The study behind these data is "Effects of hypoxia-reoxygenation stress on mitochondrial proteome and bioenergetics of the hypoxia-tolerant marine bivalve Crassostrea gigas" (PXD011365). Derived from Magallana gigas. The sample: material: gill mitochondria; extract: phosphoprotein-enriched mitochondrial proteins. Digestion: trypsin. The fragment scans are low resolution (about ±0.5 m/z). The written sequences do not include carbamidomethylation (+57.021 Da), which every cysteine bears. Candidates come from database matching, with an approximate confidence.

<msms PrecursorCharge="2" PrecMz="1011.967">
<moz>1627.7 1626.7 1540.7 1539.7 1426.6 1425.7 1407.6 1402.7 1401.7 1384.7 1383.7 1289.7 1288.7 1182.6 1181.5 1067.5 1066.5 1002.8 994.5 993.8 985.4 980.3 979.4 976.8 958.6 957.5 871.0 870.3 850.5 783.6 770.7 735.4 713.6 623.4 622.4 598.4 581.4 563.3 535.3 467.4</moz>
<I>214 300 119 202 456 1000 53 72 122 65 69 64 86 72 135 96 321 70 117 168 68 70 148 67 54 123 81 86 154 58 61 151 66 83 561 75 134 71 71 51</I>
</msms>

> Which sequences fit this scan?
1. LGIISNPM(ox)DSEDISTSGDR, secure

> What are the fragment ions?
m/z 467.4: b5-NH3+
m/z 535.3: y5+
m/z 581.4: b6-NH3+
m/z 598.4: b6+
m/z 622.4: y6+
m/z 623.4: y6+ M+1
m/z 713.6: y13++
m/z 735.4: y7+
m/z 770.7: y14++
m/z 850.5: y8+
m/z 870.3: y16++
m/z 957.5: b9+
m/z 958.6: b9+ M+1
m/z 979.4: y9+
m/z 980.3: y9+ M+1
m/z 1066.5: y10+
m/z 1067.5: y10+ M+1
m/z 1181.5: y11+
m/z 1182.6: y11+ M+1
m/z 1288.7: b12+
m/z 1289.7: b12+ M+1
m/z 1383.7: b13-H2O+
m/z 1401.7: b13+
m/z 1402.7: b13+ M+1
m/z 1407.6: y13-H2O+
m/z 1425.7: y13+
m/z 1426.6: y13+ M+1
m/z 1539.7: y14+
m/z 1540.7: y14+ M+1
m/z 1626.7: y15+
m/z 1627.7: y15+ M+1

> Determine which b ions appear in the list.
b6, b9, b12 and b13.

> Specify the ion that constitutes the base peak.
Identity of m/z 1425.7: y13+ - the last 13 residues (PMDSEDISTSGDR), charge 1+.

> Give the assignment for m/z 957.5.
Peak at m/z 957.5, assigned b9+: the first 9 residues (LGIISNPMD), charge 1+.

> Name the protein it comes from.
KRR1 small subunit processome component homolog (CGI_10024541, K1Q8K9), residues 775 to 793; it is shared, with other genes numbering 1.